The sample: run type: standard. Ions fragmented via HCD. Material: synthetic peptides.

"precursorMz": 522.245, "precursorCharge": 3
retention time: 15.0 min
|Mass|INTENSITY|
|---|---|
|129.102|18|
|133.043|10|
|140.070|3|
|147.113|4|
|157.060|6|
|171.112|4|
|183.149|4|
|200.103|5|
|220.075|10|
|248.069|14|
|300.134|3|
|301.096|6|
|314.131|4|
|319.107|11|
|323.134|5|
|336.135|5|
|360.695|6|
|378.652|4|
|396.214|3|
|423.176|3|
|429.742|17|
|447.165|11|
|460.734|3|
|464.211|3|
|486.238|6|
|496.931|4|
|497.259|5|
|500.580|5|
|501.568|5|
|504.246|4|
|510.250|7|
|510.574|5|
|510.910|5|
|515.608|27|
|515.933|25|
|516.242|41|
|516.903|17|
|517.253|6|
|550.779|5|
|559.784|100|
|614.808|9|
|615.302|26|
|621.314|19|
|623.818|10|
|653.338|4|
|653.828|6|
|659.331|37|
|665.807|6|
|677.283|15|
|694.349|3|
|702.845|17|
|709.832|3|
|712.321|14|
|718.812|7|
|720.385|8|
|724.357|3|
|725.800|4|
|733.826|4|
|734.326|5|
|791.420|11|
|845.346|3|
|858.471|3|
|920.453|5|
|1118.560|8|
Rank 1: C[Carbamidomethyl]SAQPTEAVC[Carbamidomethyl]TRGK
Match confidence: 0.99
Mods: carbamidomethylation on C1 and carbamidomethylation on C10
Chemical formula: C61H105N21O23S2
Intensity explained: 62%
Precursor neutral mass: 1563.713 Da
Marked peaks: y1 at 147.113, y5 at 621.314, y6 at 720.385, y6++ at 360.695, y7 at 791.420, y7++ at 396.214, y8 at 920.453, y8++ at 460.734, y10 at 1118.560, y10++ at 559.784, y11++ at 623.818, y12++ at 659.331, y13++ at 702.845, b2 at 248.069, b3 at 319.107, b4 at 447.165, b8 at 845.346, y1-H2O at 129.102, y10-H2O++ at 550.779, y11-H2O++ at 614.808, y11-NH3++ at 615.302, b3-H2O at 301.096, a1 at 133.043, a2 at 220.075, parent-H2O+++ at 516.242, int(AV) at 171.112, int(AQ) at 200.103, int(VC[Carbamidomethyl]TR) at 517.253